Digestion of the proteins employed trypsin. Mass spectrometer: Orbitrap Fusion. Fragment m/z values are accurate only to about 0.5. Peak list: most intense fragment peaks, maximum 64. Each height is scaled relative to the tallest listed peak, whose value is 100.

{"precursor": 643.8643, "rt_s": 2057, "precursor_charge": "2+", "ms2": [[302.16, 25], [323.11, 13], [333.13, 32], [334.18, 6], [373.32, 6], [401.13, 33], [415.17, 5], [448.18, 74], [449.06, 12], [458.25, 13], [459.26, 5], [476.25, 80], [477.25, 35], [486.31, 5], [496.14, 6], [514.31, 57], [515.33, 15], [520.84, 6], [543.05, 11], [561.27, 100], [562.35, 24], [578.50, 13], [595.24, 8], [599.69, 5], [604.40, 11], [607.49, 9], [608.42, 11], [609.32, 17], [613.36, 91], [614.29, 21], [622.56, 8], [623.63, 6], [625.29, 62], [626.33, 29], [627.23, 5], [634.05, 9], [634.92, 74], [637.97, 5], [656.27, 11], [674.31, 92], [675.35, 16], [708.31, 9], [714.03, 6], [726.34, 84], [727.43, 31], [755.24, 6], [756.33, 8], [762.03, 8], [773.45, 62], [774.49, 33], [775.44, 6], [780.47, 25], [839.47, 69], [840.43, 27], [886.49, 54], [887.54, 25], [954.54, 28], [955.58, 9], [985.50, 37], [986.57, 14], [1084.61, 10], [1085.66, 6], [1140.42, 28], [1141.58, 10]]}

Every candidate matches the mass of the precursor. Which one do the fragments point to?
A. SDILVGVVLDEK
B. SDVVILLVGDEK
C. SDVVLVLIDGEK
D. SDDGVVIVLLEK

C
Number of matched b and y ions: 4 for A, 12 for B, 17 for C and 4 for D.

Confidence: almost certain, 99%
Annotated peaks:
302.16 → b3
333.13 → y3
373.32 → a4
401.13 → b4
448.18 → y4
449.06 → y4 isotope
486.31 → a5
496.14 → b5-H2O
514.31 → b5
515.33 → b5 isotope
543.05 → y10++
561.27 → y5
562.35 → y5 isotope
595.24 → b6-H2O
613.36 → b6
614.29 → b6 isotope
634.92 → p-H2O++
674.31 → y6
675.35 → y6 isotope
708.31 → b7-H2O
726.34 → b7
727.43 → b7 isotope
756.33 → y7-NH3
773.45 → y7
774.49 → y7 isotope
839.47 → b8
840.43 → b8 isotope
886.49 → y8
887.54 → y8 isotope
954.54 → b9
955.58 → b9 isotope
985.50 → y9
986.57 → y9 isotope
1084.61 → y10
1085.66 → y10 isotope